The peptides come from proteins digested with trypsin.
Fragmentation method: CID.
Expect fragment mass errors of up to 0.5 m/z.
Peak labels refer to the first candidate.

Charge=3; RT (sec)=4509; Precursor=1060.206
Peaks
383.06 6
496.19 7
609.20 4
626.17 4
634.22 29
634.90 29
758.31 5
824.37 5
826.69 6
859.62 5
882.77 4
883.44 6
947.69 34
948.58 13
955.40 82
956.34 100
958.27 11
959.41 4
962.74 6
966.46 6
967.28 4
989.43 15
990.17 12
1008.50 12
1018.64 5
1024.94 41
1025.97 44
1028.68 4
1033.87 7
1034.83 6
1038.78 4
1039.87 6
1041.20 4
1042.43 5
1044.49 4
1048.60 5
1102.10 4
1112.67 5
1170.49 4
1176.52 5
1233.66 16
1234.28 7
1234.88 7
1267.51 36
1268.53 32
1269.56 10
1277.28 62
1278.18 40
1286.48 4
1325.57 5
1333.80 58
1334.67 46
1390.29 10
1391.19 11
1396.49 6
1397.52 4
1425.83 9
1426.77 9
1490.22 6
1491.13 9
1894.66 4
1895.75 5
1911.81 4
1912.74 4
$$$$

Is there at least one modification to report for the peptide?
None.

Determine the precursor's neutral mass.
The neutral mass is 3177.596 Da, from (m/z − 1.00728) × 3.

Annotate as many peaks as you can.
758.31 (y8), 958.27 (y10 +SL), 1170.49 (y12 +PD), 1267.51 (y13 +P), 634.22 (y13^2+), 1396.49 (y14 +E), 859.62 (y17^2+ +AHL), 966.46 (y19^2+ +TL), 1112.67 (y21^2+ +EY), 1176.52 (y22^2+ +Q), 1233.66 (y23^2+ +N), 1277.28 (y24^2+ +S), 1333.80 (y25^2+ +L), 1390.29 (y26^2+ +I), 1425.83 (y27^2+ +A), 1490.22 (y28^2+ +E), 626.17 (b6), 955.40 (b9 +SNQ), 1911.81 (b17), 956.34 (b17^2+), 383.06 (b4-NH3), 496.19 (b5-NH3), 609.20 (b6-NH3), 947.69 (b17-H2O^2+), 1044.49 (b19-H2O^2+), 1102.10 (b20-H2O^2+), 959.41 (y10 M+1), 1268.53 (y13 M+1), 1397.52 (y14 M+1), 1912.74 (b17 M+1)

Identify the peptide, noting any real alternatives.
QAEAILSNQEYTLAHLEPPDSLAAAEAGIR - secure

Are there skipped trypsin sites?
It has none.

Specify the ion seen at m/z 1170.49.
The peak at m/z 1170.49 is assigned to y12, which represents the last 12 residues (PDSLAAAEAGIR), charge 1+.